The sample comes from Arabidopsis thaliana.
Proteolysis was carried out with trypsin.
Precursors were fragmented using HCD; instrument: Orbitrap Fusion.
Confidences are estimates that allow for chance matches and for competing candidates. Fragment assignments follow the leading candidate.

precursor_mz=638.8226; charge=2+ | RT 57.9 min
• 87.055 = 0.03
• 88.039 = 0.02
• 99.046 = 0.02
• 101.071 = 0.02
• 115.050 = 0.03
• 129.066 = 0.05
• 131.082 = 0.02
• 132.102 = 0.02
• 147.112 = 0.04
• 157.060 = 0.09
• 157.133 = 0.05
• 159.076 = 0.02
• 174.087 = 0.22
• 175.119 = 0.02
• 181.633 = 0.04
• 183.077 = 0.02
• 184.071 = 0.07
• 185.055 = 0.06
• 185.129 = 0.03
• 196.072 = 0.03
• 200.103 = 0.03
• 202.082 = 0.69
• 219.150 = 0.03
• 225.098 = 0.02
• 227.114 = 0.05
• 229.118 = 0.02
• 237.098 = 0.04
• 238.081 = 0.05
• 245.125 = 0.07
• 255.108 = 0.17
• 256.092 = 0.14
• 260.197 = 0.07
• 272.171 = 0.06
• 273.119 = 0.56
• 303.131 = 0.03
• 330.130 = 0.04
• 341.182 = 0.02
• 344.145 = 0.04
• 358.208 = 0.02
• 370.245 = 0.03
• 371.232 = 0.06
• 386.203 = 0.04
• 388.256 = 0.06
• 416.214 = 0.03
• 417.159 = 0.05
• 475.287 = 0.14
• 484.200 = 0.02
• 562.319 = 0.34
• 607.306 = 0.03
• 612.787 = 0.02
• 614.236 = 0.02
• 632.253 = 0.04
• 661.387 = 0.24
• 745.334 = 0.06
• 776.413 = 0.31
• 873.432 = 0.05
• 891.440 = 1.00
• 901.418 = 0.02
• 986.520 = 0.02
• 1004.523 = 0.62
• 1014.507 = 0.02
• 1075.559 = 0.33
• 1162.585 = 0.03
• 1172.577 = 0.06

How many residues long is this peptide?
It contains 12 residues.

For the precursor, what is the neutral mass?
1275.631 Da, i.e. (m/z − 1.00728) × 2.

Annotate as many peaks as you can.
891.440 [y_8+]; 202.082 [b_2+]; 1004.523 [y_9+]; 273.119 [b_3+]; 562.319 [y_5+]; 1075.559 [y_10+]; 776.413 [y_7+]; 661.387 [y_6+]; 174.087 [a_2+]; 255.108 [b_3-H2O+]; 475.287 [y_4+]; 256.092 [b_3-NH3+]; 260.197 [y_2+]; 245.125 [a_3+]; 184.071 [b_2-H2O+]; 185.055 [b_2-NH3+]; 388.256 [y_3+]; 371.232 [y_3-NH3+]; 157.133 [internal-AI-CO]; 873.432 [y_8-H2O+]; 417.159 [internal-DDVS]; 147.112 [y_1+]; 330.130 [internal-DDV]; 386.203 [b_4+]; 344.145 [internal-IDD]; 370.245 [y_3-H2O+]; 185.129 [internal-AI]; 87.055 [a_1+]; 303.131 [internal-SSQ]; 1162.585 [y_11+]; 416.214 [internal-SSQL]; 159.076 [internal-SA]; 229.118 [internal-ID]; 484.200 [b_5-NH3+]; 88.039 [D immonium]; 986.520 [y_9-H2O+]; 101.071 [Q immonium]; 358.208 [a_4+]; 131.082 [internal-SA-CO]

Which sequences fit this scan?
NSAIDDVSSQLK
How sure: 99%

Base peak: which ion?
The ion at m/z 891.440 is y_8+, corresponding to the last 8 residues (DDVSSQLK), charge 1+.

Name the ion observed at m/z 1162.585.
The signal at m/z 1162.585 corresponds to y_11+, namely the last 11 residues (SAIDDVSSQLK), charge 1+.

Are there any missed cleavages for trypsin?
Count: 0.